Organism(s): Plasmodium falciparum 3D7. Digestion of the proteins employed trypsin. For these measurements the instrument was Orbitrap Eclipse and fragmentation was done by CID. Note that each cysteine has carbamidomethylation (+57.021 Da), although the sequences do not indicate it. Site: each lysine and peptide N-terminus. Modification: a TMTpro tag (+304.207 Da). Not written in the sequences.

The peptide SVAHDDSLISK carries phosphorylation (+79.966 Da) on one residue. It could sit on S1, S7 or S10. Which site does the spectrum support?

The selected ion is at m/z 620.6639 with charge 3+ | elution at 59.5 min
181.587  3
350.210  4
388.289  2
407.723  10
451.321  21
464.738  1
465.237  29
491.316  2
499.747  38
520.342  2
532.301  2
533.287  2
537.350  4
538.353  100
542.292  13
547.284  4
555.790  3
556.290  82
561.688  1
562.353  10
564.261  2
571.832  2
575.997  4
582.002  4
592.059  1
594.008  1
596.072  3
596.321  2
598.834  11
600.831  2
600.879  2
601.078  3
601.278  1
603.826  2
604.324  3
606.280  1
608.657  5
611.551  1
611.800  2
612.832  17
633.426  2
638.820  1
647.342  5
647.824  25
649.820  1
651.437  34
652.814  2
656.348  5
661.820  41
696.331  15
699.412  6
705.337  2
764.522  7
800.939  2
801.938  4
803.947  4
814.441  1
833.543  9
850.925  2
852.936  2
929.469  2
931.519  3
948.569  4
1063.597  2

The modification sits at S7, so the peptide is SVAHDDS[Phospho]LISK. y2 at 538.353, y3 at 651.437 and b9^2 at 661.820 can be matched with the modification on S7, but not with it on S10. Checked against b5^2 at 407.723, b6^2 at 465.237 and b3 at 562.353: S7 fits, no fit for S1.

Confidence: 99%
Peak labels: b4^2 (350.210) | b5^2 (407.723) | y1 (451.321) | b6^2 (465.237) | b2 (491.316) | b7-H3PO4^2 (499.747) | y2-H2O (520.342) | y7-H3PO4^2 (532.301) | y2 (538.353) | b8-H3PO4^2 (556.290) | b3 (562.353) | y8-H3PO4^2 (600.831) | b9-H3PO4^2 (612.832) | y3-H2O (633.426) | y8^2 (649.820) | y3 (651.437) | b9-H2O^2 (652.814) | b10-H3PO4^2 (656.348) | b9^2 (661.820) | b10-H2O^2 (696.331) | b4 (699.412) | b10^2 (705.337) | y4 (764.522) | b5 (814.441) | y5-H3PO4 (833.543) | b6 (929.469) | y5 (931.519) | y6-H3PO4 (948.569) | y7-H3PO4 (1063.597)